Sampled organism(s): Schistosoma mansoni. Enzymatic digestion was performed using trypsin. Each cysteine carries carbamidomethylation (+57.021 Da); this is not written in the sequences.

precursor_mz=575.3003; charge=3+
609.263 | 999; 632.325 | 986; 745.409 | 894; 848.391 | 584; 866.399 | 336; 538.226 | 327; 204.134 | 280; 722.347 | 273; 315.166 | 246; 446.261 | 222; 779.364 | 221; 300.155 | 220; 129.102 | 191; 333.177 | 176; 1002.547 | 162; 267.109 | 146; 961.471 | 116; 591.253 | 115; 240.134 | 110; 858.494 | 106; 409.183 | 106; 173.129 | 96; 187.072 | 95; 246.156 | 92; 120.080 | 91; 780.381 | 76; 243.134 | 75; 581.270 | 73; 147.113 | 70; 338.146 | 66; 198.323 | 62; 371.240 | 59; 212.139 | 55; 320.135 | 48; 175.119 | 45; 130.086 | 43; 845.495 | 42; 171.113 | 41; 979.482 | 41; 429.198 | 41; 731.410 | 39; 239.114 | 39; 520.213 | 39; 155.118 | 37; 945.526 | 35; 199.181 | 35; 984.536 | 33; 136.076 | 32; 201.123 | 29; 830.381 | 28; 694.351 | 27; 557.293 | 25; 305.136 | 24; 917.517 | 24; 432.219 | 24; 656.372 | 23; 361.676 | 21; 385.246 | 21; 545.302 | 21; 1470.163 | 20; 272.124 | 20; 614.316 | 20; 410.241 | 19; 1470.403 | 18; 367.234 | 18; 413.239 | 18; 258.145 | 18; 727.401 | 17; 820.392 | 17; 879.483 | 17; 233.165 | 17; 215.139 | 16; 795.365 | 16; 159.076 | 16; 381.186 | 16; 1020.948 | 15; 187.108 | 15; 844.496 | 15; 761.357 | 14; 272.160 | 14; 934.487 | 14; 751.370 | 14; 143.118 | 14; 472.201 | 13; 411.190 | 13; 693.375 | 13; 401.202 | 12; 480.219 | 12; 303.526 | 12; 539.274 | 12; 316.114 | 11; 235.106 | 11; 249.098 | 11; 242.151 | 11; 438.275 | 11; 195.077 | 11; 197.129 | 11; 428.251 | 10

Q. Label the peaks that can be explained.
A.
129.102: y1-18
130.086: y1-17
143.118: int(LG-28)
147.113: y1
159.076: int(GE-28)
171.113: int(LG)
173.129: int(SI-28)
187.072: int(GE)
187.108: y2-17
201.123: int(SI)
204.134: y2
215.139: int(EL-28)
239.114: a2
240.134: int(LGS-18)
242.151: int(ALG)
243.134: int(EL)
249.098: b2-18
258.145: int(LGS)
267.109: b2
272.124: int(EAA)
300.155: int(LGE)
305.136: b6(2+)
315.166: y3-18
320.135: b3-18
333.177: y3
338.146: b3
361.676: b7(2+)
381.186: b8-18(2+)
409.183: b4
413.239: int(ILGE)
428.251: y4-18
429.198: int(GELE)
446.261: y4
520.213: b5-18
538.226: b5
557.293: y5-18
581.270: a6
591.253: b6-18
609.263: b6
614.316: y6-18
632.325: y6
694.351: a7
722.347: b7
727.401: y7-18
745.409: y7
751.370: a8
761.357: b8-18
779.364: b8
780.381: b16-18(2+)
848.391: b9-18
858.494: y8
866.399: b9
945.526: y9
961.471: b10-18
979.482: b10
984.536: y10-18
1002.547: y10

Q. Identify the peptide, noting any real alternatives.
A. HEAAEALGSILGELEGK
Reliability: confident, 99%

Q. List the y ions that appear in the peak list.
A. y1, y2, y3, y4, y6, y7, y8, y9 and y10.